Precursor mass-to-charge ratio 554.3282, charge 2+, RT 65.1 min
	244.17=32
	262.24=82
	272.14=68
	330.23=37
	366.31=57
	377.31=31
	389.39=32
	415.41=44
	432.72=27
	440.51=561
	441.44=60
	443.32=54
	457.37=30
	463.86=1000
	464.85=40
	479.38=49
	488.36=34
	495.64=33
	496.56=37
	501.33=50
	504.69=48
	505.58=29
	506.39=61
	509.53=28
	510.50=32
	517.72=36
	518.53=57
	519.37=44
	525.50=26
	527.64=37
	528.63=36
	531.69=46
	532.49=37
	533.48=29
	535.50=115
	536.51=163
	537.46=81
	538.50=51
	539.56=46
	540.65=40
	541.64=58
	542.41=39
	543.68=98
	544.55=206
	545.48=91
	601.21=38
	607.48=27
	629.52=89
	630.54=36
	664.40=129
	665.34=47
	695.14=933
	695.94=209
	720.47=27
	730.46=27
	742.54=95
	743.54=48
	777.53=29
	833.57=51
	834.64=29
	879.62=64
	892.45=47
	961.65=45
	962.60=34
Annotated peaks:
mz,ion
501.33,y(4)
629.52,y(5) +Q
742.54,y(6) +I
879.62,y(7) +H
440.51,y(7)++
366.31,b(3) +VQ(deam)H
479.38,b(4) +I
607.48,b(5) +Q
720.47,b(6) +L
833.57,b(7) +L
961.65,b(8) +Q
630.54,y(5) 13C
743.54,y(6) 13C
834.64,b(7) 13C
962.60,b(8) 13C
Call: VQ(deam)HIQLLQK, probability 99%
Modifications: deamidation on Q2; Calculated monoisotopic mass: 1106.6448 Da; Matched intensity: 21%; Protein match: Fibrinogen alpha chain (FGA, P02671); Protein's organism: Homo sapiens; Precursor neutral mass: 1106.642 Da

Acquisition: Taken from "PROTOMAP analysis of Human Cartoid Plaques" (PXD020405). Sample source (organism): Homo sapiens. The enzyme used for digestion was trypsin. For these spectra the fragmentation method was CID. Fragment masses are of low resolution, good to about 0.5 m/z.